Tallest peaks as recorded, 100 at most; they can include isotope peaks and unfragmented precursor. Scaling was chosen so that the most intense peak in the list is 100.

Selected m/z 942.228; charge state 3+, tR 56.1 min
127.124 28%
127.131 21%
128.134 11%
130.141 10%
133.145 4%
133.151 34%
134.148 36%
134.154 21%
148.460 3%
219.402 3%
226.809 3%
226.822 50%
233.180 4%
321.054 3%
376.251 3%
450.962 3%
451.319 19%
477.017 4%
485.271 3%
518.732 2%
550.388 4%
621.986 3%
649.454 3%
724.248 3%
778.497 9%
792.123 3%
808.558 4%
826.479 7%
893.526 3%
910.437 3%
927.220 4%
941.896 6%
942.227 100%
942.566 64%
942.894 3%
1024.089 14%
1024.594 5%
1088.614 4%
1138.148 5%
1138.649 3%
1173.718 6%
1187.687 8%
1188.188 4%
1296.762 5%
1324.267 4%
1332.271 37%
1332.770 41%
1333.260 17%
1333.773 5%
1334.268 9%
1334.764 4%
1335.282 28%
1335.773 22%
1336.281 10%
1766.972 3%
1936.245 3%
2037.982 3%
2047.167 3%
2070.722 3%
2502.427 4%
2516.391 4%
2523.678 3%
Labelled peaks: y1+ +K(tmtpro) 451.319, y2+ +V 550.388, y3+ +V 649.454, y4+ +E 778.497, y5+ +D 893.526, y8++ +YYK(tmtpro) 826.479, y9+ +D 1766.972, b1+ +(tmtpro)-A 376.251, b2+ +K(tmtpro) 808.558, b5+ +LHD 1173.718, b9+ 2047.167, b9++ 1024.089, b10++ +E 1088.614, b11++ +V 1138.148, b12++ +V 1187.687, prec+++ 942.227, reporter 127.124, reporter 127.131, reporter 128.134, reporter 130.141, reporter 133.145, reporter 133.151, reporter 134.148, reporter 134.154, prec+++ 13C 942.566, prec+++ 13C2 942.894, b9++ 13C 1024.594, b11++ 13C 1138.649, b12++ 13C 1188.188
Sequence: (tmtpro)-AK(tmtpro)LHDYYK(tmtpro)DEVVK(tmtpro) (almost certain, 99%)
PTMs: a TMTpro tag on the N-terminus, a TMTpro tag on K2, a TMTpro tag on K8 and a TMTpro tag on K13
Formula: C106[13C]28H214N22[15N]8O34
Backbone bonds with an ion: 9 of 12
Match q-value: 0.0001

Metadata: Cleaved with trypsin. Data were collected on Orbitrap Fusion Lumos.